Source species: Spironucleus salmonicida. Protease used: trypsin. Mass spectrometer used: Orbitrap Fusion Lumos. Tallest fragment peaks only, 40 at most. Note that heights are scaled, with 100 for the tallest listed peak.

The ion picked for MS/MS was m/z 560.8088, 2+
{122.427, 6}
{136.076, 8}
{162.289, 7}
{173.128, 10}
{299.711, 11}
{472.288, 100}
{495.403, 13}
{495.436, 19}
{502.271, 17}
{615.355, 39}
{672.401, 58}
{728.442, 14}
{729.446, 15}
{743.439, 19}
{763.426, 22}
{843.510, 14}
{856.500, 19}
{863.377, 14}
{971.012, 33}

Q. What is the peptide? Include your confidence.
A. YTQLINNVR (confidence 0.99)

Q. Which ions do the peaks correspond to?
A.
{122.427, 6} unknown
{136.076, 8} imm Y
{162.289, 7} unknown
{173.128, 10} unknown
{299.711, 11} unknown
{472.288, 100} unknown
{495.403, 13} unknown
{495.436, 19} unknown
{502.271, 17} y4
{615.355, 39} y5
{672.401, 58} unknown
{728.442, 14} y6
{729.446, 15} unknown
{743.439, 19} unknown
{763.426, 22} unknown
{843.510, 14} unknown
{856.500, 19} y7
{863.377, 14} unknown
{971.012, 33} unknown

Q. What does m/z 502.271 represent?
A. Assignment for m/z 502.271: y4, i.e. the last 4 residues (NNVR), charge 1+.

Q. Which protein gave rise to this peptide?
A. Uncharacterized protein (SS50377_10924, V6LX59), residues 59 to 67.

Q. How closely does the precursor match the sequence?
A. The m/z calculates to 560.8091, so the error is -0.5 ppm.